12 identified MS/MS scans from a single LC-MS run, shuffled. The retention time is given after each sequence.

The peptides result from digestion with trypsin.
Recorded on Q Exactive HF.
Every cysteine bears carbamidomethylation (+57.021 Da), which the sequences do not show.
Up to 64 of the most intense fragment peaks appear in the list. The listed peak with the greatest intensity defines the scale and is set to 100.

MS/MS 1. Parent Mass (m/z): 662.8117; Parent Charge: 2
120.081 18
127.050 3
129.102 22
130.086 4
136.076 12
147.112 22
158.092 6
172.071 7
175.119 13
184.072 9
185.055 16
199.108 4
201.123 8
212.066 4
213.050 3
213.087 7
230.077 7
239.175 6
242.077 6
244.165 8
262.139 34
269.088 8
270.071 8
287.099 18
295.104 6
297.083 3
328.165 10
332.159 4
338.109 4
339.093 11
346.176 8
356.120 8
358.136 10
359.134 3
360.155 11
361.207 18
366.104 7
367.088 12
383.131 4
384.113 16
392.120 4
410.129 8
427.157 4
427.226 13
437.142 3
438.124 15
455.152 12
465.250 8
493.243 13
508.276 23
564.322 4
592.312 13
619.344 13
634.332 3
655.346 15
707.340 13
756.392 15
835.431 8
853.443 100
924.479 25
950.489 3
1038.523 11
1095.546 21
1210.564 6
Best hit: NN[Deamidated]GNAPTFFVDK (very high, 98%)
Labelled peaks: 853.443 y7+; 262.139 y2+; 924.479 y8+; 508.276 y4+; 129.102 y1-H2O+; 147.112 y1+; 1095.546 y10+; 287.099 b3+; 361.207 y3+; 120.081 immonium F; 384.113 b4-NH3+; 756.392 y6+; 655.346 y5+; 493.243 int. PTFF; 427.226 y7++; 592.312 int. PTFFV; 707.340 int. PTFFVD; 455.152 b5-NH3+; 1038.523 y9+; 328.165 int. PTF-H2O; 358.136 int. N[Deamidated]GNA; 346.176 int. PTF; 270.071 b3-NH3+; 835.431 y7-H2O+; 269.088 b3-H2O+; 172.071 int. GN; 230.077 b2+; 1210.564 y11+; 212.066 b2-H2O+; 130.086 y1-NH3+; 199.108 int. PT; 383.131 b4-H2O+; 213.050 b2-NH3+
tR = 77.4 min

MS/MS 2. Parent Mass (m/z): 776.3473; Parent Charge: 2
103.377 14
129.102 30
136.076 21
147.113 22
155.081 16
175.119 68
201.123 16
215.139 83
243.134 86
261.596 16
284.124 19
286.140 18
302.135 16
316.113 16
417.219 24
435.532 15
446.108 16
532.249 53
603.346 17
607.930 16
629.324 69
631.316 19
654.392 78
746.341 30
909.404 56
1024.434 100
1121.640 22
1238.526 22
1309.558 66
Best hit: IEADVDYN[Deamidated]VDNQR (very high, 99%)
Labelled peaks: 1024.434 y8+; 243.134 b2+; 215.139 a2+; 175.119 y1+; 1309.558 y11+; 909.404 y7+; 532.249 y4+; 746.341 y6+; 417.219 y3+; 1238.526 y10+; 136.076 immonium Y; 631.316 y5+; 286.140 int. ADV; 316.113 int. EAD
tR = 56.1 min

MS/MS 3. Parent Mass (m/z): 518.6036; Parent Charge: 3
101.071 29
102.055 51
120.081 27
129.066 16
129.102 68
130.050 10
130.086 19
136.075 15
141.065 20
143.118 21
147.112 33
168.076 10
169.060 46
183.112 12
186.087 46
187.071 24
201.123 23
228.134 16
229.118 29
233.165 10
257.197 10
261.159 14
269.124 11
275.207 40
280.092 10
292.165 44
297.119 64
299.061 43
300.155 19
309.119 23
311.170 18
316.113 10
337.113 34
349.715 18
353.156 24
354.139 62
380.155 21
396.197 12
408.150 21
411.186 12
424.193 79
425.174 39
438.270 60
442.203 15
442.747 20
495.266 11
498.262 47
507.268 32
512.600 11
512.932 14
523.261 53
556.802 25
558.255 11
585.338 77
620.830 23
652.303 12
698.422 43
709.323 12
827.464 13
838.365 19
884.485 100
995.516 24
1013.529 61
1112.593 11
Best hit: QGQGAVEGELFYKK (very high, 99%)
Labelled peaks: 884.485 y7+; 424.193 b5-H2O+; 585.338 y4+; 129.102 y1-H2O+; 297.119 b3-NH3+; 354.139 b4-NH3+; 1013.529 y8+; 438.270 y3+; 523.261 b6-H2O+; 102.055 immonium E; 498.262 y8-H2O++; 169.060 b2-NH3+; 186.087 b2+; 292.165 int. YK; 698.422 y5+; 275.207 y2+; 425.174 b5-NH3+; 147.112 y1+; 507.268 y8++; 101.071 a1+; 229.118 int. VE; 120.081 immonium F; 556.802 y9++; 995.516 y8-H2O+; 187.071 int. EG; 353.156 b4-H2O+; 201.123 int. VE-CO; 620.830 y11++; 442.747 y7++; 300.155 int. AVE; 838.365 b9-H2O+; 130.086 y1-NH3+; 349.715 y5++; 228.134 int. GAV; 129.066 int. GA; 136.075 immonium Y; 442.203 b5+; 512.932 precursor-NH3+++; 261.159 int. LF; 827.464 y6+; 652.303 b7-H2O+; 709.323 b8-H2O+; 512.600 precursor-H2O+++; 1112.593 y9+; 168.076 b2-H2O+; 257.197 y2-H2O+; 316.113 int. EGE; 233.165 int. LF-CO
tR = 63.5 min

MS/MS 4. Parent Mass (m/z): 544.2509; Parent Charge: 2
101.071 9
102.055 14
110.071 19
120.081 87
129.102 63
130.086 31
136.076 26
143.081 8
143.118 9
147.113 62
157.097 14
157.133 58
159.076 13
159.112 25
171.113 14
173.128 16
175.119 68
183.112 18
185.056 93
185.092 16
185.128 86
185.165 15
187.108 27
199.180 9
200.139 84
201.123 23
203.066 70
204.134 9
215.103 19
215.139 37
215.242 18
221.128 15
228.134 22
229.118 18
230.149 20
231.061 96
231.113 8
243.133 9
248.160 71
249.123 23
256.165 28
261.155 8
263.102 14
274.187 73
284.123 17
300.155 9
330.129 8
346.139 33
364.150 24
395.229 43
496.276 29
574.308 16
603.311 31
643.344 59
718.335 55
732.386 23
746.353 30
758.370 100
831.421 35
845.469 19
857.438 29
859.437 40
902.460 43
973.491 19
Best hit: DDVDFTFTK (very high, 99%)
Labelled peaks: 758.370 y6+; 231.061 b2+; 120.081 immonium F; 248.160 y2+; 203.066 a2+; 129.102 y1-H2O+; 147.113 y1+; 643.344 y5+; 395.229 y3+; 346.139 int. DFT-H2O; 130.086 y1-NH3+; 857.438 y7+; 496.276 y4+; 364.150 int. DFT; 230.149 y2-H2O+; 330.129 b3+
tR = 72.2 min

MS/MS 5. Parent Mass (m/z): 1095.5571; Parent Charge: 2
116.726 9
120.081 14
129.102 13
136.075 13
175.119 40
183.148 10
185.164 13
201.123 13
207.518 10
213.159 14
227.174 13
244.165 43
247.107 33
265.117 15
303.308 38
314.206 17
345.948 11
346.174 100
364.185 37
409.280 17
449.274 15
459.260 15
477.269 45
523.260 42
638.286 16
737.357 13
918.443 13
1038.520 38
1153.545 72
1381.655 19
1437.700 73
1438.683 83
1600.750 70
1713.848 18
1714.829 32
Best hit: YTVILYGNIN[Deamidated]TTVVDFSNR (very high, 99%)
Labelled peaks: 346.174 b3-H2O+; 1437.700 y13+; 1153.545 y10+; 1600.750 y14+; 477.269 b4+; 523.260 y4+; 175.119 y1+; 1038.520 y9+; 364.185 b3+; 247.107 b2-H2O+; 1713.848 y15+; 314.206 int. TVI; 638.286 y5+; 265.117 b2+; 449.274 a4+; 459.260 b4-H2O+; 120.081 immonium F; 213.159 int. VI; 136.075 immonium Y; 185.164 int. VI-CO; 227.174 int. IL; 737.357 y6+; 201.123 int. TV
tR = 108.7 min

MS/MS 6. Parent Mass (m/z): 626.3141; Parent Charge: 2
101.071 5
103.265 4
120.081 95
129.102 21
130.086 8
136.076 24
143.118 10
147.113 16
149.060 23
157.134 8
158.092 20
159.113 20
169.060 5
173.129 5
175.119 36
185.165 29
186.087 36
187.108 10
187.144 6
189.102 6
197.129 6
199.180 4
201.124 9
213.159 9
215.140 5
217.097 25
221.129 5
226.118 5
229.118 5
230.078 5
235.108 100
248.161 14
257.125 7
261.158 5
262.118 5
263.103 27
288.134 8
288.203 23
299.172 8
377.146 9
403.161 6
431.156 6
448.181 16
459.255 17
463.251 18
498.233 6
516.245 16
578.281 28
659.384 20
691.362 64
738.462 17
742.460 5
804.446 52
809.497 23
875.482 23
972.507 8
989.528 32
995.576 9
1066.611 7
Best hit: N[Deamidated]FNALLDNTTK (high, 95%)
Labelled peaks: 235.108 a2+; 120.081 immonium F; 691.362 y6+; 804.446 y7+; 186.087 int. NA; 989.528 y9+; 578.281 y5+; 263.103 b2+; 875.482 y8+; 129.102 y1-H2O+; 158.092 int. NA-CO; 463.251 y4+; 147.113 y1+; 448.181 b4+; 248.161 y2+; 377.146 b3+; 201.124 int. LD-CO; 972.507 y9-NH3+; 130.086 y1-NH3+; 299.172 int. NAL; 431.156 b4-NH3+; 262.118 int. FN; 229.118 int. LD; 230.078 int. DN
tR = 96.0 min

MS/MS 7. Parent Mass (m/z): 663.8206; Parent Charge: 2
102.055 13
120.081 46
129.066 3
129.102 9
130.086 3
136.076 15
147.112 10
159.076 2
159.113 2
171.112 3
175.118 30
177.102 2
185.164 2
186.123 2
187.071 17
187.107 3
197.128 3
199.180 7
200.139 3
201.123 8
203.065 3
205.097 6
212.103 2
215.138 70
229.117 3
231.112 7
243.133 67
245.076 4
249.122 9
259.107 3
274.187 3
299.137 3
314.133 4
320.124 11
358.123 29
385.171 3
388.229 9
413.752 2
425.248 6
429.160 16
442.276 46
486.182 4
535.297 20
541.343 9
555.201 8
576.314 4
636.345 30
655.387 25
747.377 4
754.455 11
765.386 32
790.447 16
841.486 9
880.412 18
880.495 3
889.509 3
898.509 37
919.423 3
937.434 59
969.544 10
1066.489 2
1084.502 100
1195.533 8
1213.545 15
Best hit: IEFGN[Deamidated]ETFNVR (very high, 99%)
Labelled peaks: 1084.502 y9+; 215.138 a2+; 243.133 b2+; 937.434 y8+; 120.081 immonium F; 765.386 y6+; 175.118 y1+; 636.345 y5+; 535.297 y4+; 880.412 y7+; 1213.545 y10+; 102.055 immonium E; 320.124 int. FGN[Deamidated]; 249.122 int. TF; 388.229 y3+; 1195.533 y10-H2O+; 231.112 int. TF-H2O; 205.097 int. FG; 245.076 int. N[Deamidated]E; 747.377 y6-H2O+; 919.423 y8-H2O+; 274.187 y2+; 177.102 int. FG-CO; 1066.489 y9-H2O+
tR = 90.0 min

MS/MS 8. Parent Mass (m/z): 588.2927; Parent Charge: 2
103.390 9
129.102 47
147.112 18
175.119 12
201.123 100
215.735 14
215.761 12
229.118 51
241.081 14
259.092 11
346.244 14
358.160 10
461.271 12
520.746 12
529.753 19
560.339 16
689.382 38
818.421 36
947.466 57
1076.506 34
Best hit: VEEEEVDAKK (very high, 99%)
Labelled peaks: 201.123 a2+; 947.466 y8+; 229.118 b2+; 129.102 y1-H2O+; 689.382 y6+; 818.421 y7+; 1076.506 y9+; 529.753 y9-H2O++; 147.112 y1+; 560.339 y5+; 241.081 int. EE-H2O; 346.244 y3+; 461.271 y4+; 259.092 int. EE; 358.160 b3+
tR = 24.5 min

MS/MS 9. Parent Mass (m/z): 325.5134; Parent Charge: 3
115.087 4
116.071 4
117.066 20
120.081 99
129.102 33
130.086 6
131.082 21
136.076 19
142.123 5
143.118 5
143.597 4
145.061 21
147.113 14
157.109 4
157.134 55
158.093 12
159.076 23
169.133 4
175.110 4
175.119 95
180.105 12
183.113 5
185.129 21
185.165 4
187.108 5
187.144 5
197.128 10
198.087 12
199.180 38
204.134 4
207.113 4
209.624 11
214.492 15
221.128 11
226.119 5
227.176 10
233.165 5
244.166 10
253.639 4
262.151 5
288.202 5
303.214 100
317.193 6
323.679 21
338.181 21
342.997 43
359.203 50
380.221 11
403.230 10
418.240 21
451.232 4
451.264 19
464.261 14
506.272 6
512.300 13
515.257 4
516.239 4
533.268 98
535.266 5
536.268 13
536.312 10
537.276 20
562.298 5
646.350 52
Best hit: GSALIN[Deamidated]DKR (very high, 99%)
Labelled peaks: 303.214 y2+; 533.268 y4+; 175.119 y1+; 157.134 int. AL-CO; 646.350 y5+; 199.180 int. LI-CO; 159.076 int. SA; 185.129 int. AL; 323.679 y5++; 145.061 b2+; 131.082 int. SA-CO; 418.240 y3+; 117.066 a2+; 198.087 b3-H2O+; 158.093 y1-NH3+; 209.624 y3++; 380.221 y6++; 227.176 int. LI; 516.239 y4-NH3+; 143.597 y2-NH3++; 157.109 y1-H2O+; 515.257 y4-H2O+
tR = 31.0 min

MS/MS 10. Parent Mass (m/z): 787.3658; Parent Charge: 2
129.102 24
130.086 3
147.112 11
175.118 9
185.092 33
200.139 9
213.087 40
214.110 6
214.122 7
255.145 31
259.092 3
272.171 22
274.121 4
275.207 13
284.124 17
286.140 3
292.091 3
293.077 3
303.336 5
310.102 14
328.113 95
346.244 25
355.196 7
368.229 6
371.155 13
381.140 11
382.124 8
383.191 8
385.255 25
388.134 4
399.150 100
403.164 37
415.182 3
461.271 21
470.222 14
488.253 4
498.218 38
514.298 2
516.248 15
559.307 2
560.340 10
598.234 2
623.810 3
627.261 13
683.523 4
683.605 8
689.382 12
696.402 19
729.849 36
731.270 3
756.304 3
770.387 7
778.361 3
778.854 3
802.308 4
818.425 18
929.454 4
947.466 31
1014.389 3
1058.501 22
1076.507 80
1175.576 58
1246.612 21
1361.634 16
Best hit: DPDAVEEEEVDAKK (very high, 99%)
Labelled peaks: 399.150 b4+; 328.113 b3+; 1076.507 y9+; 1175.576 y10+; 213.087 b2+; 498.218 b5+; 729.849 y13++; 185.092 a2+; 947.466 y8+; 346.244 y3+; 129.102 y1-H2O+; 1058.501 y9-H2O+; 1246.612 y11+; 461.271 y4+; 818.425 y7+; 284.124 int. PDA; 1361.634 y12+; 310.102 b3-H2O+; 470.222 a5+; 627.261 b6+; 371.155 a4+; 275.207 y2+; 689.382 y6+; 381.140 b4-H2O+; 147.112 y1+; 560.340 y5+; 200.139 int. AK; 383.191 int. PDAV; 929.454 y8-H2O+; 388.134 int. EEE; 756.304 b7+; 130.086 y1-NH3+; 778.854 precursor-NH3++; 286.140 int. DAV; 1014.389 b9+; 623.810 y11++; 415.182 int. DAVE; 259.092 int. EE; 778.361 precursor-H2O++
tR = 42.5 min

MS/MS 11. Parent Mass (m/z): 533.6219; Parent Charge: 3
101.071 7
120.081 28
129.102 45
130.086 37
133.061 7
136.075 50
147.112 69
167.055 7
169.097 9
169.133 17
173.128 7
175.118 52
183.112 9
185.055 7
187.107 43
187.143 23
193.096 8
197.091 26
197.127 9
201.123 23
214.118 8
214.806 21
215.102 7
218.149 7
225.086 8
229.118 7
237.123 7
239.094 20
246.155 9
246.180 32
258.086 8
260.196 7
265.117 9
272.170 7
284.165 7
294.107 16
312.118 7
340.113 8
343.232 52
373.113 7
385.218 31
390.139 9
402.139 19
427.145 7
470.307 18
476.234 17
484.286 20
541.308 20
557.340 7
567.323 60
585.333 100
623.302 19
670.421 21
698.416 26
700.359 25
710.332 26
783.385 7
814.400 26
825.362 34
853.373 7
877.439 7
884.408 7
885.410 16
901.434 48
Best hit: RVEVTISNDNQPVK (very high, 98%)
Labelled peaks: 585.333 b5+; 147.112 y1+; 567.323 b5-H2O+; 343.232 y3+; 901.434 y8+; 129.102 y1-H2O+; 130.086 y1-NH3+; 246.180 y2+; 385.218 b3+; 120.081 b2-NH3++; 698.416 b6+; 814.400 y7+; 700.359 y6+; 201.123 int. VT; 670.421 a6+; 484.286 b4+; 169.133 int. PV-CO; 197.127 int. PV; 183.112 int. VT-H2O; 284.165 b5-H2O++; 173.128 int. VT-CO; 884.408 y8-NH3+; 101.071 immonium Q; 229.118 int. VE; 557.340 a5+
tR = 48.0 min

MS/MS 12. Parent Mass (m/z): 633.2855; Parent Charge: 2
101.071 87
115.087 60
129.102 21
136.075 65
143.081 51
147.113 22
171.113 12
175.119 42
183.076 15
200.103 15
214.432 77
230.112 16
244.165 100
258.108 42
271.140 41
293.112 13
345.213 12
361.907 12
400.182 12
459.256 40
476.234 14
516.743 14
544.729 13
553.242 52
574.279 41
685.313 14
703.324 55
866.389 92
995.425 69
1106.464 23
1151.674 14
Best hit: AAQEYEN[Deamidated]NTPK (high, 95%) or AAQEYENN[Deamidated]TPK (very low, 5%)
Labelled peaks (top candidate): 244.165 y2+; 866.389 y7+; 101.071 immonium Q; 995.425 y8+; 136.075 immonium Y; 115.087 a2+; 703.324 y6+; 553.242 y9-H2O++; 143.081 b2+; 258.108 int. QE; 574.279 y5+; 271.140 b3+; 459.256 y4+; 1106.464 y9-NH3+; 147.113 y1+; 129.102 y1-H2O+; 230.112 int. QE-CO; 200.103 int. AQ; 685.313 y6-H2O+; 293.112 int. EY; 400.182 b4+; 345.213 y3+
tR = 30.1 min